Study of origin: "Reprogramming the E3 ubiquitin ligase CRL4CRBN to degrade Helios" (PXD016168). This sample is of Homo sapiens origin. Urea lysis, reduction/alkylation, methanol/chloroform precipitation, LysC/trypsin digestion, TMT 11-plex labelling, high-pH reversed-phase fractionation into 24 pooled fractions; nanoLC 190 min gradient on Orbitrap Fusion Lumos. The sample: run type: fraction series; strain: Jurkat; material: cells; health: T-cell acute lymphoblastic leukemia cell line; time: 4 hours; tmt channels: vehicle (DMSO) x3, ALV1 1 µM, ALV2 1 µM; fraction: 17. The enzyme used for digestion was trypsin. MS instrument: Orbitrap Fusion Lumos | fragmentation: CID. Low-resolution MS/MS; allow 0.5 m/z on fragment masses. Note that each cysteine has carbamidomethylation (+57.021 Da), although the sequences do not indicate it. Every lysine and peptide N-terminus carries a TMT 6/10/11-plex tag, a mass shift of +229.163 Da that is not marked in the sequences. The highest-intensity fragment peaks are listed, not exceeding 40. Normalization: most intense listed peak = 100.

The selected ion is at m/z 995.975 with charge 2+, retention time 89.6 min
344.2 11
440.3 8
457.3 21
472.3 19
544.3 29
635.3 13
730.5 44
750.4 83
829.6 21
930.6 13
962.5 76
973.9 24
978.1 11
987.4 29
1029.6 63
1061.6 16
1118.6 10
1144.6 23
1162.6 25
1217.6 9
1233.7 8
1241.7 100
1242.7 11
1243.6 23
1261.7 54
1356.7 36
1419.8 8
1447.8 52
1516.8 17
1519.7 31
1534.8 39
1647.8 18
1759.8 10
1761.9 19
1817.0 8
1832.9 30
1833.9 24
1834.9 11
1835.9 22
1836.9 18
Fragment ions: b1 344.2, y4-NH3 440.3, y4 457.3, b2 472.3, y5 544.3, b3 635.3, y6 730.5, b4 750.4, y7 829.6, y8 930.6, b6 962.5, y9 1029.6, b7 1061.6, y10 or b8-H2O 1144.6, b8 1162.6, y11 1241.7, y11 isotope 1242.7, b9-H2O 1243.6, b9 1261.7, y12 1356.7, a10 1419.8, b10 1447.8, b11-H2O 1516.8, y13 1519.7, b11 1534.8, y14 1647.8, b13 1759.8, b14 1817.0
Peptide: NQYDN[Ammonia-loss]DVTVWSPQGR [likely]